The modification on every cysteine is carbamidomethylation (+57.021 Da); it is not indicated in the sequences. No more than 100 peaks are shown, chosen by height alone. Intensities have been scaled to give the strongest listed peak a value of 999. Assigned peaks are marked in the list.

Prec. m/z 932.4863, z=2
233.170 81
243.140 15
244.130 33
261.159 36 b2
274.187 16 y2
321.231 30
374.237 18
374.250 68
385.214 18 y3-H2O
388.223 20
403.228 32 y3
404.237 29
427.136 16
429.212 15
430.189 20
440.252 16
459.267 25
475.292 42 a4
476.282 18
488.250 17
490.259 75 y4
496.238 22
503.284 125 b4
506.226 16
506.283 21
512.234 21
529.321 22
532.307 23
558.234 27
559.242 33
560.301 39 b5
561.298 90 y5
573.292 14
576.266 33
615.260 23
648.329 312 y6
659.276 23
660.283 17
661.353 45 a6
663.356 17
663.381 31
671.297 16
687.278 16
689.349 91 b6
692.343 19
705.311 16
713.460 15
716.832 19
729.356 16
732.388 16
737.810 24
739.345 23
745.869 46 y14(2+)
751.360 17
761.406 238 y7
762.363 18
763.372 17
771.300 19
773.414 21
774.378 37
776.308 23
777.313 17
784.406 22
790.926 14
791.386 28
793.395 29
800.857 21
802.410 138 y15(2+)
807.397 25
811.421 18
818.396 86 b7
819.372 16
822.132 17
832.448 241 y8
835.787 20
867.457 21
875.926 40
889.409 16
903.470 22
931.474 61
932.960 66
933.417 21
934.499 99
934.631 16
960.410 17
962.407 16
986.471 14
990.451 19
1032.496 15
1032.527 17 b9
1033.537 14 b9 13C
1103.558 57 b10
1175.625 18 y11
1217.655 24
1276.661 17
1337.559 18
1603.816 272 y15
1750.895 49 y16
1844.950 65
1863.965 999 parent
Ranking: {"IFLEGEELTALSASEVR": 0.99}
Monoisotopic mass: 1862.9626 Da | Error: -2.4 ppm | Cleavages seen: 14 of 16 | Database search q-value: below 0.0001 | From protein: ABC transporter related (Amuc_0672, B2UPX4)

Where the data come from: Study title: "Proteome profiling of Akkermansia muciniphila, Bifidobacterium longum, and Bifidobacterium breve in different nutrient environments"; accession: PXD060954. Organism(s): Akkermansia muciniphila ATCC BAA-835. Cell pellets lysed in 8 M urea, reduced, FASP alkylation and trypsin digestion, C18 ZipTip desalting; nanoElute C18 (25 cm Aurora) separation on a timsTOF Pro in positive DDA-PASEF mode; spectral counting (NSAF) quantification. Recorded for this sample: strain: ATCC BAA-835; treatment: monoculture; medium: BHI base medium; material: cell pellet; time: 24 h. Digestion protease: trypsin. What were the spectra measured on? timsTOF Pro.